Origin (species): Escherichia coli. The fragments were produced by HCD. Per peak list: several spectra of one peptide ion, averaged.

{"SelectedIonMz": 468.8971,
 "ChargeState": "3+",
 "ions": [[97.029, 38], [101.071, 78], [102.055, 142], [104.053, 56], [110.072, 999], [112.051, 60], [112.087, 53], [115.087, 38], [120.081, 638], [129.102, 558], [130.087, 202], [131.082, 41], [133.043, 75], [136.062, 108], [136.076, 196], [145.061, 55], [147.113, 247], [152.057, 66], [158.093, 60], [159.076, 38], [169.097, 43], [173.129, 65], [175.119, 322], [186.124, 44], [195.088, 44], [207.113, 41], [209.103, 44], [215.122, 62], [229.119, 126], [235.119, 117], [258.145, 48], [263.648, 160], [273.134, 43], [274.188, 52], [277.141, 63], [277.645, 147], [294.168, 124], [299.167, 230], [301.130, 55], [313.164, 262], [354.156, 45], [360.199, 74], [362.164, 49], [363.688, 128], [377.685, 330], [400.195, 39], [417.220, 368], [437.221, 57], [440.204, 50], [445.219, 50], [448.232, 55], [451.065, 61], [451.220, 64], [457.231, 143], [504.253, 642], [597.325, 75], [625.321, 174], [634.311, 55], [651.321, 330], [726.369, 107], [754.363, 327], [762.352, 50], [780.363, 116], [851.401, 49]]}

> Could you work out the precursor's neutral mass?
From (m/z − 1.00728) × 3 we get 1403.669 Da.

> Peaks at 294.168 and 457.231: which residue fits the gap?
Gap of 163.063 observed, consistent with residue mass 163.063 for tyrosine (Y).

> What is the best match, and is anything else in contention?
HRYPAEFSGGQR (prob. 99%)

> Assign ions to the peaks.
imm H	110.07
y5+	504.25
imm F	120.08
y4+	417.22
b6++	377.69
y6+	651.32
b6+	754.36
y1+	175.12
b5++	313.16
imm Y	136.08
b5+	625.32
b4++	277.65
b3+	457.23
imm E	102.06
b3++	229.12
b2+	294.17
y7+	780.36
a6+	726.37
imm Q	101.07
a5+	597.33
y3+	360.20
b7++	451.22
b2-NH3+	277.14
y1-NH3+	158.09
y11++	634.31
internal SG	145.06
imm R-NH3	112.09
y7-H2O+	762.35
b3-NH3+	440.20
y8+	851.40
internal PA	169.10
y4-NH3+	400.20

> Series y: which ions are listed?
y1, y3, y4, y5, y6, y7, y8 and y11.

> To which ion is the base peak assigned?
The peak at m/z 110.072 comes from imm H, that is, the immonium ion of histidine.